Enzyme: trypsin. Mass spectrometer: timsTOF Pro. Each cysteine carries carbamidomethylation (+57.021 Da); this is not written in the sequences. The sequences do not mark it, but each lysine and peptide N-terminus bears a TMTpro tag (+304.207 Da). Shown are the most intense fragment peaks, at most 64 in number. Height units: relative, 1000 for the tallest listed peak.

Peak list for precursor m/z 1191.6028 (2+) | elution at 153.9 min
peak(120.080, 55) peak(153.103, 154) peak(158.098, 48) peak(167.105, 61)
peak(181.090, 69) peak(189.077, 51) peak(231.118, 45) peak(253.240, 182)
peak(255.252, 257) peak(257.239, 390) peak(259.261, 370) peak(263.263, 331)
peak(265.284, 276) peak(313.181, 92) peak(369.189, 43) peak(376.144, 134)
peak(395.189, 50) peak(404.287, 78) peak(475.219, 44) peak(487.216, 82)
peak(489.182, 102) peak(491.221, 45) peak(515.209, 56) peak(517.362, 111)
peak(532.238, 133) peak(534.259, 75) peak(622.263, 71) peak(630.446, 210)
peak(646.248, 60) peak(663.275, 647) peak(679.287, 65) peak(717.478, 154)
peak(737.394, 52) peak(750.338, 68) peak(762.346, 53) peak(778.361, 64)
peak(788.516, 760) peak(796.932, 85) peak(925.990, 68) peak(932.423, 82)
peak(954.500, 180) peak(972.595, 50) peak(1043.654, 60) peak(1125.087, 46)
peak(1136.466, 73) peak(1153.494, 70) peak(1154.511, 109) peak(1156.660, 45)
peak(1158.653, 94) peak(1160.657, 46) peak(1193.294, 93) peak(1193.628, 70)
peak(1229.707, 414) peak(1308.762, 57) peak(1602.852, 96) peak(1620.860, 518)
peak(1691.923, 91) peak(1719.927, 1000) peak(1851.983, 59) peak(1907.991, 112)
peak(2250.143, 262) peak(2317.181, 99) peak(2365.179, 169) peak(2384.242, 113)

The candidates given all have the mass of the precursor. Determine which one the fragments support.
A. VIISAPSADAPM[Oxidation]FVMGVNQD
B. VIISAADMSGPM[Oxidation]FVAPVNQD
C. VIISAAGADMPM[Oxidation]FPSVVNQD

Option A: VIISAPSADAPM[Oxidation]FVMGVNQD. b and y ion matches: 18 for A, 8 for B and 8 for C.

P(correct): 85%
Could also be: VIISAPSADAP[Oxidation]MFVMGVNQD (15%)
Peak labels (best match): imm. F 120.08 | int(VM) 231.12 | y3+ 376.14 | b1+ 404.29 | y4+ 475.22 | y5-NH3+ 515.21 | b2+ 517.36 | y5+ 532.24 | b3+ 630.45 | y6-NH3+ 646.25 | y6+ 663.28 | b4+ 717.48 | y7+ 762.35 | b5+ 788.52 | b7+ 972.60 | b8+ 1043.65 | y10-NH3+ 1136.47 | y10+ 1153.49 | b9+ 1158.65 | b10+ 1229.71 | b11-H2O+ 1308.76 | b13-H2O+ 1602.85 | b13+ 1620.86 | a14+ 1691.92 | b14+ 1719.93 | b16+ 1907.99